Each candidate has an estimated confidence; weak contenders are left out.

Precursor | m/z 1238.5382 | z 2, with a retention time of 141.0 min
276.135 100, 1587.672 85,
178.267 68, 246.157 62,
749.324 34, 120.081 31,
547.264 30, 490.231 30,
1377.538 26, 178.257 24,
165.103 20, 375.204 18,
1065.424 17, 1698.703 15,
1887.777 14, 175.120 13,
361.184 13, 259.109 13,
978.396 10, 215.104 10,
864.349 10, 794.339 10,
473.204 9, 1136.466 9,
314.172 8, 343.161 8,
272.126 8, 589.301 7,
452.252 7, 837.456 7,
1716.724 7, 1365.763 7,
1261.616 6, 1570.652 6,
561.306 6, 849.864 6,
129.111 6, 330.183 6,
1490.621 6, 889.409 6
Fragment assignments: 120.08 imm F; 175.12 y1+; 215.10 internal VD; 246.16 y2+; 259.11 b2-NH3+; 272.13 internal DVG; 276.14 b2+; 314.17 internal VDV; 343.16 internal QVD; 361.18 y3+; 375.20 b3+; 473.20 b4-NH3+; 490.23 b4+; 547.26 y4+; 561.31 a5+; 589.30 b5+; 749.32 y6+; 794.34 y15++; 849.86 y16-NH3++; 864.35 y7+; 889.41 b8+; 978.40 y8+; 1065.42 y9+; 1136.47 y10+; 1377.54 y13+; 1490.62 y14+; 1570.65 y15-NH3+; 1587.67 y15+; 1698.70 y16-NH3+; 1887.78 y18+
Candidate peptides:
#1 FQVDVGDQPLN[Ammonia-loss]GSASNDSDWDAR, moderate
Observed mass: 2475.062 Da

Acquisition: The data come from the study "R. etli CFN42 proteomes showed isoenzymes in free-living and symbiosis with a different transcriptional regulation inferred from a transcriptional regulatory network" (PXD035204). Source species: Rhizobium etli CFN 42. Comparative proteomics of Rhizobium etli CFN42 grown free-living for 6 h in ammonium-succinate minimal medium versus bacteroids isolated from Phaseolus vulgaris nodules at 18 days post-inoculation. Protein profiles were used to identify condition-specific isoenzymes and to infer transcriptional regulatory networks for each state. The sample: strain: CFN42; material: bacteroids from root nodules; setting: symbiosis with Phaseolus vulgaris; time: 18 days post-inoculation. enzyme=trypsin. The fragmentation method was HCD, and the measurements were made on LTQ.